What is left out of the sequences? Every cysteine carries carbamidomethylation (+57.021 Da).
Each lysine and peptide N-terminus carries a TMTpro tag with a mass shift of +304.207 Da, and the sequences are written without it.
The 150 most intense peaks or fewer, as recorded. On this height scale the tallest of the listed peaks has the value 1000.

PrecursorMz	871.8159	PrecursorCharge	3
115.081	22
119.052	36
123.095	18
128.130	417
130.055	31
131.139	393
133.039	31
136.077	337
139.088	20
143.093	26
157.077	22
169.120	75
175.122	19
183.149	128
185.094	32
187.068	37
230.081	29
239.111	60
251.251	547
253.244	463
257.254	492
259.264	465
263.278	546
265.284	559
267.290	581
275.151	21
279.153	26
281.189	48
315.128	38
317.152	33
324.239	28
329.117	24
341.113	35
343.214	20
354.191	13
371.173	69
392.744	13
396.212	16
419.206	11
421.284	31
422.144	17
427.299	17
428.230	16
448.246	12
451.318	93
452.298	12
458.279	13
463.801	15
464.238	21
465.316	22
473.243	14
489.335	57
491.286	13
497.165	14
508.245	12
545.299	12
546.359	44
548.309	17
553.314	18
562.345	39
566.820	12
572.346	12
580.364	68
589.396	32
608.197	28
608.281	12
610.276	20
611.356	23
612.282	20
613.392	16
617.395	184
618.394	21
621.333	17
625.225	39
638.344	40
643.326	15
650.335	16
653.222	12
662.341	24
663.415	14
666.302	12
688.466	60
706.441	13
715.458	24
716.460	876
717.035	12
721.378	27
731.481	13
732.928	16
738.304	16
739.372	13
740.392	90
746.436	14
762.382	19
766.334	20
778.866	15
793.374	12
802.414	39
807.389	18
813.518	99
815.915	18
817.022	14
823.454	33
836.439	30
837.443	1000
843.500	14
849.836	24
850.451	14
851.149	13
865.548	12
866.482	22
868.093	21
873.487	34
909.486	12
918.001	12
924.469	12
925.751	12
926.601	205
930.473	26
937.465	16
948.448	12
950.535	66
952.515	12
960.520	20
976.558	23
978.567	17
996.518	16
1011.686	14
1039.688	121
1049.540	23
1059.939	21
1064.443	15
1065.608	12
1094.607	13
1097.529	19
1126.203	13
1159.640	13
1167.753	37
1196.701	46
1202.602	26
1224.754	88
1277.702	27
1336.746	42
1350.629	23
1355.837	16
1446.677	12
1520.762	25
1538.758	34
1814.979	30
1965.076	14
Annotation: y1 +K (451.318), y2 +E (580.364), y3 +C (740.392), y4 +P (837.443), y5 +I (950.535), y9 (1446.677), b2 +AI (489.335), b3 +G (546.359), b4 +A (617.395), b5 +V (716.460), b6 +P (813.518), b7 +L (926.601), b8 +I (1039.688), b9 +Q (1167.753), b10 +G (1224.754), y2-H2O (562.345), y10-H2O(2+) (778.866), a4 (589.396), a5 (688.466), a8 (1011.686), internal QGE (315.128), internal IPC (371.173), imm(Y) (136.077), reporter ion (128.130), reporter ion (131.139), b4 M+1 (618.394)
Shortlist:
1. AIGAVPLIQGEYM[Oxidation]IPCEK	99%
Modifications: oxidation on M13; Bond coverage: 14 of 17; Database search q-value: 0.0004; Neutral mass: 2612.426 Da; Stretches of unproven order: A1-I2, E11-M13

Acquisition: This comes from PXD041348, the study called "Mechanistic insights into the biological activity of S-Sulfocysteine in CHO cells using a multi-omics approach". In terms of species, the sample is from Cricetulus griseus. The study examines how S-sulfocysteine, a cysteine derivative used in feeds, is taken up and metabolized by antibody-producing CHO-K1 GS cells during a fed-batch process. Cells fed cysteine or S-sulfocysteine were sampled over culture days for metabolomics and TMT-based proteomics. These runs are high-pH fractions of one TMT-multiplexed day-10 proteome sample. Enzymatic digestion was performed using trypsin. Recorded on timsTOF Pro.